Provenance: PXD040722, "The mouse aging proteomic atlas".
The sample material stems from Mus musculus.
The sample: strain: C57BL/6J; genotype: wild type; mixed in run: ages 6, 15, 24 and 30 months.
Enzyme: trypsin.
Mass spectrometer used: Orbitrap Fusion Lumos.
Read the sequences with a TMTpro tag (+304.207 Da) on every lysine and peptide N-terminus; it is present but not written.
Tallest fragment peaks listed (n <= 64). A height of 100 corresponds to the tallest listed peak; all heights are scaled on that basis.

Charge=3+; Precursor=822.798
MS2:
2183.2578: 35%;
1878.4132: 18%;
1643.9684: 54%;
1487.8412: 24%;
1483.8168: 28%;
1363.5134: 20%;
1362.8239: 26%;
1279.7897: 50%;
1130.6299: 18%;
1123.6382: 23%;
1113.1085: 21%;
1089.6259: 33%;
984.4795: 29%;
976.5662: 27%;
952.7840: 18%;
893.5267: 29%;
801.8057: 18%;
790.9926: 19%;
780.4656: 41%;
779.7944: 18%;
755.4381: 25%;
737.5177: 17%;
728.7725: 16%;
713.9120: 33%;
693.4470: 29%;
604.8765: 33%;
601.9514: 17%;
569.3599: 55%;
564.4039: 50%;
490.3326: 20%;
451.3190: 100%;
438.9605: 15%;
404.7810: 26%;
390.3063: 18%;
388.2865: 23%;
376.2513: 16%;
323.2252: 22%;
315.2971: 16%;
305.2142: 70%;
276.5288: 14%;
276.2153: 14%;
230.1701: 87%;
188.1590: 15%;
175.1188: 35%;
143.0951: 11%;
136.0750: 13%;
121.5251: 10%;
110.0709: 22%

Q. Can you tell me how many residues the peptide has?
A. The peptide has 14 residues.

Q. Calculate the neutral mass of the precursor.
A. 2465.372 Da, the result of (m/z minus 1.00728) times 3.

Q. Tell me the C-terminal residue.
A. K, that is, lysine.

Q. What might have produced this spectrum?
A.
1. KAITDAAM[+15.9949]M[+15.9949]AEELK, 99%

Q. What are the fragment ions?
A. 451.3190 [y1] | 564.4039 [y2] | 693.4470 [y3] | 893.5267 [y5] | 737.5177 [b1] | 404.7810 [b2(2+)] | 569.3599 [b5(2+)] | 604.8765 [b6(2+)] | 1279.7897 [b7] | 713.9120 [b8(2+)] | 976.5662 [y6-CH4SO] | 1362.8239 [b8-CH4SO] | 305.2142 [cleaved tag]

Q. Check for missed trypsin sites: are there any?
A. 1 missed: after K1.

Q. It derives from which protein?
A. Myosin-2 (Myh2, G3UW82), residues 1764 to 1777; number of other genes with the same peptide: 8.

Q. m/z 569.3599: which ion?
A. Ion: b5(2+). m/z: 569.3599. Corresponds to the first 5 residues (KAITD), charge 2+.